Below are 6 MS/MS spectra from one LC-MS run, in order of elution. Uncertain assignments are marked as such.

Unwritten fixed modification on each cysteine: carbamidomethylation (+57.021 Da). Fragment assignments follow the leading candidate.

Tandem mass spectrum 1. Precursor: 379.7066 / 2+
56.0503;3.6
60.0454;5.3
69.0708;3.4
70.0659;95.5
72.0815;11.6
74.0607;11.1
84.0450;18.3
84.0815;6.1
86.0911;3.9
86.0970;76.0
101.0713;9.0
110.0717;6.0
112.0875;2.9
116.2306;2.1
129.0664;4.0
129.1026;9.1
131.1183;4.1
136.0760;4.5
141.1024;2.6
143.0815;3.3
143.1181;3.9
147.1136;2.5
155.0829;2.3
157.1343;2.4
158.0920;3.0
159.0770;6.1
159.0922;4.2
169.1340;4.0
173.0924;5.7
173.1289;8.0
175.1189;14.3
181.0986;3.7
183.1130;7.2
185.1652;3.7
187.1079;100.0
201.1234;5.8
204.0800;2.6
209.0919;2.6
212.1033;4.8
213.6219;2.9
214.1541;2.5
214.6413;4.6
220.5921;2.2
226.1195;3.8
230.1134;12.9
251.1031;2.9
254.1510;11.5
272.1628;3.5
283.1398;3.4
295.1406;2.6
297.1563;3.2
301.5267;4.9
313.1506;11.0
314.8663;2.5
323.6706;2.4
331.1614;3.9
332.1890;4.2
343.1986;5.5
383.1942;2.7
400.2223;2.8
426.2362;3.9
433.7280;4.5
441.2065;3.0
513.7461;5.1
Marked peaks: y2 +PA = 187.1079, b2 +IS = 201.1234, b3 +A = 272.1628, b4 +A = 343.1986, y3-H2O = 297.1563, b2-H2O = 183.1130, b3-H2O = 254.1510, b5-H2O = 426.2362, a2 = 173.1289, int. AA = 143.0815, int. AT-H2O = 155.0829, int. SA = 159.0770, int. AT = 173.0924, int. TQ-H2O = 212.1033, int. QP = 226.1195, int. TQ = 230.1134, int. SAAT = 331.1614, imm(S) = 60.0454, imm(P) = 70.0659, imm(T) = 74.0607, imm(Q-NH3) = 84.0450, imm(L/I) = 86.0970, imm(Q) = 101.0713
Peptide: ISAATQPA - unlikely, 35% or other - likely, 65%

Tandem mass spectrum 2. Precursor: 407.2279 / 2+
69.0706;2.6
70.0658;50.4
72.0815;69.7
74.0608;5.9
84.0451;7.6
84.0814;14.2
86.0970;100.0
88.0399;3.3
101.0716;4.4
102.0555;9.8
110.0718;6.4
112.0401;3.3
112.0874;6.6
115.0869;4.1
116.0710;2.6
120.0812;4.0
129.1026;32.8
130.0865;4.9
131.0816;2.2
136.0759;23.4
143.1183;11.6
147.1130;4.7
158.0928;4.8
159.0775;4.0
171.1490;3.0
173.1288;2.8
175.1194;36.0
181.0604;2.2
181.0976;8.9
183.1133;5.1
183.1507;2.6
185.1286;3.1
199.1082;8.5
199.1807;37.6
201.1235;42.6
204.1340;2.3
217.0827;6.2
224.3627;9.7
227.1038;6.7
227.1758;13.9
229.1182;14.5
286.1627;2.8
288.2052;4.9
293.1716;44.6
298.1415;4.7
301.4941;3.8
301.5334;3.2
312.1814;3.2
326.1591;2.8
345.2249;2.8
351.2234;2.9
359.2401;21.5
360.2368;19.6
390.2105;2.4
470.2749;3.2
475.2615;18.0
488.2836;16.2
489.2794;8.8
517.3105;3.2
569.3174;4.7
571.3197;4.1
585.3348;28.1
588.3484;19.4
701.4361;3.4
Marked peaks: y1 +R = 175.1194, y2 +L = 288.2052, y3 +A = 359.2401, y4 +E = 488.2836, y5 +P = 585.3348, y5²⁺ = 293.1716, b2 +VE = 229.1182, y1-NH3 = 158.0928, y4-H2O = 470.2749, a2 = 201.1235, int. AL = 185.1286, int. EP-CO = 199.1082, int. EP = 227.1038, int. PEA = 298.1415, imm(P) = 70.0658, imm(V) = 72.0815, imm(E-H2O) = 84.0451, imm(L/I) = 86.0970, imm(E) = 102.0555, imm(R-NH3) = 112.0874
Peptide: VEPEALR - likely, 80% or other - unlikely, 20%

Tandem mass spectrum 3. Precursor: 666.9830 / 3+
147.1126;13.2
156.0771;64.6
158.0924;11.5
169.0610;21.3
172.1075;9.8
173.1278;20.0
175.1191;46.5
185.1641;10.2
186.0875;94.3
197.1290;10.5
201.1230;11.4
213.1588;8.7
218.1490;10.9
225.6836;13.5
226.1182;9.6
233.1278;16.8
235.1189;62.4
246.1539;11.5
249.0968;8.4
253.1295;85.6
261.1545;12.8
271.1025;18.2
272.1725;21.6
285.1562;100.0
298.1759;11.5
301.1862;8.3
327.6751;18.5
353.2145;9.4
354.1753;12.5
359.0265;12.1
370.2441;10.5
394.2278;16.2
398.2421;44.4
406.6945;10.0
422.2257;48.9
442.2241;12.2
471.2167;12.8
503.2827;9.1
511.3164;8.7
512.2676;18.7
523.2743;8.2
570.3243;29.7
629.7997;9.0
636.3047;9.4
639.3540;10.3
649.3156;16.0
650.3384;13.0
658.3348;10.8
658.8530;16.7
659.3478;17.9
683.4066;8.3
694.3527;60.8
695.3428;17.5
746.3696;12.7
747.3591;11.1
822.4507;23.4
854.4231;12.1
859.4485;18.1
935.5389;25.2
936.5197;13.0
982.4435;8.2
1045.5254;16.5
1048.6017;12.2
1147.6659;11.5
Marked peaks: y1 +K = 147.1126, y2 +N = 261.1545, y4 +LE = 503.2827, y7 +STY = 854.4231, b4 = 422.2257, b9 = 982.4435, y5-NH3 = 649.3156, a4 = 394.2278
Peptide: GRAHPYEGNYSTYLENK - likely, 80% or other - unlikely, 20%

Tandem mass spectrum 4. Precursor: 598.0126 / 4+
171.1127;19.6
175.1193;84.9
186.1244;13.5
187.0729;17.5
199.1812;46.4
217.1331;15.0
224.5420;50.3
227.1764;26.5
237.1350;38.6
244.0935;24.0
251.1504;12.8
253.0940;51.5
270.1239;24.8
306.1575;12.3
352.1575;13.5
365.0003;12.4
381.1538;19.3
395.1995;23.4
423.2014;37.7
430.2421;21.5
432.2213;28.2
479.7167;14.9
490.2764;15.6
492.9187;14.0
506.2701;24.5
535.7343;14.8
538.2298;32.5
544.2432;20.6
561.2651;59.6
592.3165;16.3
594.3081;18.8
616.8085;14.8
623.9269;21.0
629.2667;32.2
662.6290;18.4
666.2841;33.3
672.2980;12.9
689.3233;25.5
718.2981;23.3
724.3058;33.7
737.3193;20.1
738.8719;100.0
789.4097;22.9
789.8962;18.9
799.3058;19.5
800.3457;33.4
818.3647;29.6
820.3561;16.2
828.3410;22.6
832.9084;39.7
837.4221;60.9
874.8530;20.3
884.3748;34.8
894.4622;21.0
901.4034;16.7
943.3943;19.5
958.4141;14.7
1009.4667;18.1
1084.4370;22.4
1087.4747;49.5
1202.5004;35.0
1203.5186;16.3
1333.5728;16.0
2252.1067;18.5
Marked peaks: nothing assigned
Peptide: no confident match

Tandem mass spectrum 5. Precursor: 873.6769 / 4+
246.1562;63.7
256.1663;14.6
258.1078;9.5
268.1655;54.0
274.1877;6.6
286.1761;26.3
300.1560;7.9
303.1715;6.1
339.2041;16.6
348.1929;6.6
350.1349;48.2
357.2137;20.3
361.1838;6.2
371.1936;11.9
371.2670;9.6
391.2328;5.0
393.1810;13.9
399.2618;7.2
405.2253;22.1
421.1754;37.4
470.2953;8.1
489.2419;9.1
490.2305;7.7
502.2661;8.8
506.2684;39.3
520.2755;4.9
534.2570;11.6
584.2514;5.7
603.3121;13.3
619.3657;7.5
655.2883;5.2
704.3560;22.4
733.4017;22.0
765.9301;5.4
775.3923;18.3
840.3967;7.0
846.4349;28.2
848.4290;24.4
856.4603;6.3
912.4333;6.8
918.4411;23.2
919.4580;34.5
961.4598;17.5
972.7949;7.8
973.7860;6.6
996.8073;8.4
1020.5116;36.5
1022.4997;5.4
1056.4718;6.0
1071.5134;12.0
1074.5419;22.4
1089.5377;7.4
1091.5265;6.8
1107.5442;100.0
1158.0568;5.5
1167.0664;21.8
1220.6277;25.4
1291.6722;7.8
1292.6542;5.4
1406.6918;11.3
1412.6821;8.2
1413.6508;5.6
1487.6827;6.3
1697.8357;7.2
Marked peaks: nothing assigned
Peptide: no peptide assigned

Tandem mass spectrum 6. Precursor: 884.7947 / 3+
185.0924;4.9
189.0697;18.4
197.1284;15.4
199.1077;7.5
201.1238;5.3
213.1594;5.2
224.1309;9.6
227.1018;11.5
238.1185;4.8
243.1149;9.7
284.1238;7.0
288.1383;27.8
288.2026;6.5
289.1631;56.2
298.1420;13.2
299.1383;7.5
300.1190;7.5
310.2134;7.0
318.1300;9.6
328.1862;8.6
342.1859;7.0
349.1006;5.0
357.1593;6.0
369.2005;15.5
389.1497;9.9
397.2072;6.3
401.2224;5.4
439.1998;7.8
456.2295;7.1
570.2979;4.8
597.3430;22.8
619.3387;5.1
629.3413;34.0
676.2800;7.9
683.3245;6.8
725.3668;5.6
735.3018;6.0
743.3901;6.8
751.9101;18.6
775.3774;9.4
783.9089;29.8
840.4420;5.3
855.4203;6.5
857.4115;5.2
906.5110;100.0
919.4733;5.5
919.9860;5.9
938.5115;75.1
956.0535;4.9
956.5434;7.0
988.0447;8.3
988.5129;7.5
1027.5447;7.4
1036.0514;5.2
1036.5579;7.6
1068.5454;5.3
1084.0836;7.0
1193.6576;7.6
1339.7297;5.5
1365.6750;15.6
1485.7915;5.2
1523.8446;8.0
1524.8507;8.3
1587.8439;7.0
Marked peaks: nothing assigned
Peptide: unassigned
Some peaks fit a peptide that may have been co-isolated: AYKDTLYVDDLVAPGTVNTMPEATLEAVADHGR (4+), giving y3 = 369.2005, y7 = 725.3668, b7 = 855.4203, y10 = 1068.5454, y13 = 1365.6750

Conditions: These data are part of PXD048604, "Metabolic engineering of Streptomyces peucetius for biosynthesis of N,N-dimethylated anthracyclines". In terms of species, the sample is from Streptomyces peucetius subsp. caesius. The protease here was trypsin. Fragmentation by HCD; spectra measured on Q Exactive HF.